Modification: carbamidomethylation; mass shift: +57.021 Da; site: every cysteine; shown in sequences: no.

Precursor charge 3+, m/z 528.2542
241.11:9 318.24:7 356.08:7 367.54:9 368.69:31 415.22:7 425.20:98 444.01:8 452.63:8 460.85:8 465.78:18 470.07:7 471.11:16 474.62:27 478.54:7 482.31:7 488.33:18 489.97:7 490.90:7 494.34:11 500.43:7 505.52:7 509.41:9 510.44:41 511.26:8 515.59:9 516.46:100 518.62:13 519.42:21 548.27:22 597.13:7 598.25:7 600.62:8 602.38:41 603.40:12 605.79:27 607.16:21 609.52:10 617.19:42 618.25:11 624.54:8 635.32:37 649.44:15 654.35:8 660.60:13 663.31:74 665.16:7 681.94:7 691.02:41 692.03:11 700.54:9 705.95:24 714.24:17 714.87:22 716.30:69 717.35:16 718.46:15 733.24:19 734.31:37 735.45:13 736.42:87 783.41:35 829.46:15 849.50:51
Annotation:
425.20	y7 2+
736.42	y6
663.31	y11 2+
849.50	y7
734.31	b6
635.32	y5
368.69	y6 2+
474.62	b8 2+ or y8 2+
605.79	y10 2+
705.95	b12-H2O 2+
714.87	b12 2+
548.27	y9 2+
488.33	b4
465.78	b8-H2O 2+ or y8-H2O 2+
649.44	b11-H2O 2+
829.46	b7-H2O
735.45	b6 isotope
241.11	b2-NH3
654.35	y11-H2O 2+
356.08	b3-NH3
415.22	b7-H2O 2+
Interpretation: QEDDFVITDDHIK[Label:13C(6)15N(2)]
Confidence in the match: 0.99
PTMs: a heavy SILAC label on K13; Monoisotopic mass: 1581.7402 Da; Precursor error: +0.4 ppm; Backbone bonds with an ion: 7 of 12; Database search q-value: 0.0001; Protein match: Aconitate hydratase A (acnA, P63433); Location: 53-65; Protein's organism: Staphylococcus aureus; Precursor neutral mass: 1581.741 Da

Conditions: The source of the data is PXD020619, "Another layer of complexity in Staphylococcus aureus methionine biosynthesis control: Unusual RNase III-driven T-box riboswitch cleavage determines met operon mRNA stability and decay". Biological source: Staphylococcus aureus subsp. aureus str. Newman. For digestion, trypsin was used. Fragmentation = CID. Fragments were measured at unit resolution, so match them within 0.5 m/z.